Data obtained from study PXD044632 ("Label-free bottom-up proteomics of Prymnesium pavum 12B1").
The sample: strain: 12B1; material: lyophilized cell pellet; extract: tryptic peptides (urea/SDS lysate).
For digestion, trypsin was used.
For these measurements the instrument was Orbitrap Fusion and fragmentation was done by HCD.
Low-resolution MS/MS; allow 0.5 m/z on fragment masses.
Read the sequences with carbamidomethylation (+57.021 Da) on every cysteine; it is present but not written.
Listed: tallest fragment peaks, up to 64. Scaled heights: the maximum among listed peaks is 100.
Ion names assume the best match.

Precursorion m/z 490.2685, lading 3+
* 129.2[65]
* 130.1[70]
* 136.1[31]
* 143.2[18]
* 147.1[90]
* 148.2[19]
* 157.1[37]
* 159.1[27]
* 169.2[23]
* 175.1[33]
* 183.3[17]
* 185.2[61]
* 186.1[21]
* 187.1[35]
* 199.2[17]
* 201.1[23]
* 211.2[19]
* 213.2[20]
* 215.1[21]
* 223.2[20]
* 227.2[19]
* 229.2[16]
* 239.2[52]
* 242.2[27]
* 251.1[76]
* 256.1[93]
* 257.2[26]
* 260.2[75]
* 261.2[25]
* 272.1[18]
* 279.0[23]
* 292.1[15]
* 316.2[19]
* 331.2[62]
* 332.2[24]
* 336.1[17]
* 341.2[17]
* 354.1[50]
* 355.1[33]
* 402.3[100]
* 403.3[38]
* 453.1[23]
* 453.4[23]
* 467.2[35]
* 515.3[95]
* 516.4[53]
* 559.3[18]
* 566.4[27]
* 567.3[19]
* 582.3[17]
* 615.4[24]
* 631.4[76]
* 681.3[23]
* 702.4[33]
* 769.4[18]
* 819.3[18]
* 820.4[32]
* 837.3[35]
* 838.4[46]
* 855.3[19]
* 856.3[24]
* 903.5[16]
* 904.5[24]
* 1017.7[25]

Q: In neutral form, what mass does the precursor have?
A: 1467.784 Da, found by subtracting 1.00728 from the m/z and multiplying the difference by 3.

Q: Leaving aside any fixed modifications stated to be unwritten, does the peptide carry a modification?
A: No, nothing to report.

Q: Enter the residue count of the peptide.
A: A total of 14 residues.

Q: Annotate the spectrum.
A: y1 147.1, a2 187.1, b2 215.1, b4²⁺ 227.2, y2-H2O 242.2, y2 260.2, b3 316.2, y3 331.2, b6²⁺ 341.2, y4 402.3, y4 isotope 403.3, b4 453.1, y5 515.3, b5 566.4, b6 681.3, b8 855.3, y9 903.5

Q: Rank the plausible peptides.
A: VDTHIDSSVLAALK, 99%

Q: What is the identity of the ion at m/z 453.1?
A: You are looking at b4 at m/z 453.1, which corresponds to the first 4 residues (VDTH), charge 1+.

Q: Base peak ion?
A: m/z 402.3 is due to y4, that is, the last 4 residues (AALK), charge 1+.

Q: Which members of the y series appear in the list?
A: y1, y2, y3, y4, y5 and y9.

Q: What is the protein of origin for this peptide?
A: Acetyl-CoA carboxylase (AB1Y20_000719, A0AB34K683), residues 944 to 957.